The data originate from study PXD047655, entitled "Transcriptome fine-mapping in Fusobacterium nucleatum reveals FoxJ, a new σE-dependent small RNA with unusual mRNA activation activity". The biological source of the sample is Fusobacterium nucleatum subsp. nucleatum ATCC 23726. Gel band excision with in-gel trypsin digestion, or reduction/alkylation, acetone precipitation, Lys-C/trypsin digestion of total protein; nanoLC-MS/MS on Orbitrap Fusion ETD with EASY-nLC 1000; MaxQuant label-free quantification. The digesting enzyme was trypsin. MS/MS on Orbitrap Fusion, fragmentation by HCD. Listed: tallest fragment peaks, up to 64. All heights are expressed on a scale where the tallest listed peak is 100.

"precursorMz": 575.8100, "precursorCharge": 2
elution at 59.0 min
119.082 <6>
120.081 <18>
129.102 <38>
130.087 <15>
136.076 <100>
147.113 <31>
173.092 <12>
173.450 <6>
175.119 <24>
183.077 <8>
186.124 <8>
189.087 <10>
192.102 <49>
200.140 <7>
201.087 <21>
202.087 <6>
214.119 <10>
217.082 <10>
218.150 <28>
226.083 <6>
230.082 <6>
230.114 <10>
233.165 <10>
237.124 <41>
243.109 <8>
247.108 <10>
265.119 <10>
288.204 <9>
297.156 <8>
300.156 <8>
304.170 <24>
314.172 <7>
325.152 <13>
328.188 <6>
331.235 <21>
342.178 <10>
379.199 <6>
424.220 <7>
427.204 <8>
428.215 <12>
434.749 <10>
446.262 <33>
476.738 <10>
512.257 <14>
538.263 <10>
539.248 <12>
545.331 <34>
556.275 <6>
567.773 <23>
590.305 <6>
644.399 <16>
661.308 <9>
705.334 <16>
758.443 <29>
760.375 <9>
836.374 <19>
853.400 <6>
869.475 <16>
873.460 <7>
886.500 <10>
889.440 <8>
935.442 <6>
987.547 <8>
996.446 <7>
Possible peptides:
1. YTQNVVDIAK (almost certain)
Explained intensity: 55%; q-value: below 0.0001; Protein's organism: Fusobacterium nucleatum; Neutral mass: 1149.605 Da; Stretches of unproven order: none
Assigned peaks: 147.113 = y1 | 218.150 = y2 | 331.235 = y3 | 446.262 = y4 | 545.331 = y5 | 644.399 = y6 | 758.443 = y7 | 886.500 = y8 | 987.547 = y9 | 265.119 = b2 | 129.102 = y1-H2O | 130.087 = y1-NH3 | 200.140 = y2-H2O | 869.475 = y8-NH3 | 434.749 = y8-H2O++ | 247.108 = b2-H2O | 237.124 = a2 | 186.124 = internal NV-CO | 214.119 = internal NV | 230.114 = internal TQ | 243.109 = internal QN | 300.156 = internal DIA | 314.172 = internal VVD | 328.188 = internal VDI | 342.178 = internal QNV | 428.215 = internal NVVD | 136.076 = imm. Y